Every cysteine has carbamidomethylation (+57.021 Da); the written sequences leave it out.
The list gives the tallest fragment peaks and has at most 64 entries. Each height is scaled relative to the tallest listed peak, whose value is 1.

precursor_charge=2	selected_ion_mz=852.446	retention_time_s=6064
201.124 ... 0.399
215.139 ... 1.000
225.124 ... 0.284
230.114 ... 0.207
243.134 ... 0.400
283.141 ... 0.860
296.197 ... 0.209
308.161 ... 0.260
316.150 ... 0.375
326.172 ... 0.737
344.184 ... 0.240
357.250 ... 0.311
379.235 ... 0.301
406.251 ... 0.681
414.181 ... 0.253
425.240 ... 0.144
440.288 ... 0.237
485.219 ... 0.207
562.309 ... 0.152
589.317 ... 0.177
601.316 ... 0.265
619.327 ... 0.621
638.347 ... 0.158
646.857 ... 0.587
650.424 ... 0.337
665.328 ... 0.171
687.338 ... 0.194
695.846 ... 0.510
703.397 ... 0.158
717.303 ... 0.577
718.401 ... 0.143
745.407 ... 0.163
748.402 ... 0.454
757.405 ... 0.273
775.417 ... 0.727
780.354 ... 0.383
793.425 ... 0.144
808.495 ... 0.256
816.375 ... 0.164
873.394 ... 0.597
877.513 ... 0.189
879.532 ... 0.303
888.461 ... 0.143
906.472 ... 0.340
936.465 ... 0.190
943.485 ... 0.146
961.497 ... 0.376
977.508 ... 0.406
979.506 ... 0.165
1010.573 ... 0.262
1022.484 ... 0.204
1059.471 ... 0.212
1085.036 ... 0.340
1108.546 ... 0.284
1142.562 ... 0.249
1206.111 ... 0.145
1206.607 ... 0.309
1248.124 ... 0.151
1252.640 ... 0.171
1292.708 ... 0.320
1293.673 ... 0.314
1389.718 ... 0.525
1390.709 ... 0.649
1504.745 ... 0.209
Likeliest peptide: ISLPGQMAGTPIT[+79.9663]PLK
Conf.: 0.99
Mods: phosphorylation on T13; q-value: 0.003; From protein: Golgi reassembly-stacking protein 2 (GORASP2, Q9H8Y8); Location: 213-228
Fragment annotation:
* 357.250 = y3
* 748.402 = y6
* 906.472 = y8
* 977.508 = y9
* 1108.546 = y10
* 695.846 = y13²⁺
* 201.124 = b2
* 440.288 = y4-H3PO4
* 650.424 = y6-H3PO4
* 808.495 = y8-H3PO4
* 888.461 = y8-H2O
* 879.532 = y9-H3PO4
* 1010.573 = y10-H3PO4
* 1292.708 = y13-H3PO4
* 646.857 = y13-H3PO4²⁺
* 687.338 = y13-NH3²⁺
* 703.397 = y14-H3PO4²⁺
* 296.197 = b3-H2O
* 230.114 = AGT internal
* 283.141 = PGQ internal
* 414.181 = PGQM internal
* 485.219 = PGQMA internal

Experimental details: Source organism: Homo sapiens. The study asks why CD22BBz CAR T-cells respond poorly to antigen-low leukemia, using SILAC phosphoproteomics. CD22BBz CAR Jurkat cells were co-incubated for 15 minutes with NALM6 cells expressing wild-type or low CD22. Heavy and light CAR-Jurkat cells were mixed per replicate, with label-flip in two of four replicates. Sample details: strain: Jurkat (CD22BBz CAR clone) co-incubated with NALM6; material: cells; time: 15 min co-incubation; extract: phosphopeptides (TiO2 and Fe-NTA enrichment); fraction: high pH fraction 11. For digestion, trypsin was used. Instrument and fragmentation method: Q Exactive HF-X, HCD.